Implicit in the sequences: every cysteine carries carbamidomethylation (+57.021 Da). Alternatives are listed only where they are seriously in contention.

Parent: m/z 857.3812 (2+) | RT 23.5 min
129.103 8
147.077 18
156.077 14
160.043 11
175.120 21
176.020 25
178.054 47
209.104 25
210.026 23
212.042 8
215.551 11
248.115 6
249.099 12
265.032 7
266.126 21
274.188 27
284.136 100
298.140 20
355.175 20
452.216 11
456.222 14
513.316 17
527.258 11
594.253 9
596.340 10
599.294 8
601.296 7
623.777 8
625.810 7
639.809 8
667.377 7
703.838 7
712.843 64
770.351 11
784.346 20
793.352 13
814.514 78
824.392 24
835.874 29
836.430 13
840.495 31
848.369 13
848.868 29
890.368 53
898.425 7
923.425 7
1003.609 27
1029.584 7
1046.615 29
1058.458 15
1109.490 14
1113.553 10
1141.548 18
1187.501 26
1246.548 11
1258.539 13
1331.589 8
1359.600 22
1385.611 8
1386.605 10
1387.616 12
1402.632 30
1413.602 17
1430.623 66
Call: [Carbamyl]-MDVRESEPAEATAHQ
Chance of being right: 75%
Other contenders: another sequence or form, probability 25%
Measured neutral mass: 1712.748 Da
Peak assignments:
y1 147.077
y2 284.136
y3 355.175
y4 456.222
y5 527.258
y8 824.392
y13^2+ 712.843
y14^2+ 770.351
b7 890.368
b9 1058.458
b10 1187.501
b10^2+ 594.253
b11 1258.539
b13 1430.623
b14^2+ 784.346
y2-18 266.126
y13-18^2+ 703.838
b13-17 1413.602
a13 1402.632
parent-18^2+ 848.369
parent-17^2+ 848.868
int(AH) 209.104
int(EPA) 298.140

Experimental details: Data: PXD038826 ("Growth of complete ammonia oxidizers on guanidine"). This one is from Candidatus Nitrospira inopinata. Digestion was done with trypsin. Mass spectrometer Q Exactive HF, fragmentation HCD.